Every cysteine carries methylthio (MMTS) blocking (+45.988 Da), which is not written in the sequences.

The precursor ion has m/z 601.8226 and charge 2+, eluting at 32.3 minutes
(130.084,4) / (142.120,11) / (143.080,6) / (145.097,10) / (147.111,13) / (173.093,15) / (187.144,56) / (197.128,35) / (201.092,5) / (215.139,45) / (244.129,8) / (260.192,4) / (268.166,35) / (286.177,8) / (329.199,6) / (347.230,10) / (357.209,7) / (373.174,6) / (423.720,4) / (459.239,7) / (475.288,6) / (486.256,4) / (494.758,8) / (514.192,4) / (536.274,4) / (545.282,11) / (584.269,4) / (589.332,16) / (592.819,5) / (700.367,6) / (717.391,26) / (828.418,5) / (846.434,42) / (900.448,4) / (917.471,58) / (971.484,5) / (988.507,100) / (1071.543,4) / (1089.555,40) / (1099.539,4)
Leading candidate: ITAAEQNQSIK 0.99
Molecular formula: C50H87N15O19 | Precursor mass error: +0.3 ppm | Intensity explained: 91% | From protein: Moesin/ezrin/radixin homolog 1 (HPBE_LOCUS8514, A0A3P7YWN7) | Position in protein: 537-547 | Precursor neutral mass: 1201.631 Da | Stretches of unproven order: S9-I10
Fragment matches:
145.097	internal-TA-CO
147.111	y1
173.093	internal-TA
187.144	a2
197.128	b2-H2O
215.139	b2
244.129	internal-TAA
268.166	b3-H2O
286.177	b3
347.230	y3
373.174	internal-TAAE
423.720	y7(2+)
459.239	y8(2+)
475.288	y4
486.256	b5
494.758	y9(2+)
536.274	y10-H2O(2+)
545.282	y10(2+)
589.332	y5
592.819	precursor-H2O(2+)
700.367	y6-NH3
717.391	y6
828.418	y7-H2O
846.434	y7
900.448	y8-NH3
917.471	y8
971.484	y9-NH3
988.507	y9
1071.543	y10-H2O
1089.555	y10

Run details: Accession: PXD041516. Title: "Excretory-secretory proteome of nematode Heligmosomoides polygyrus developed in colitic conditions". The material is from Heligmosomoides polygyrus bakeri. Proteins were cut into peptides with trypsin. Spectra from LTQ Orbitrap Elite.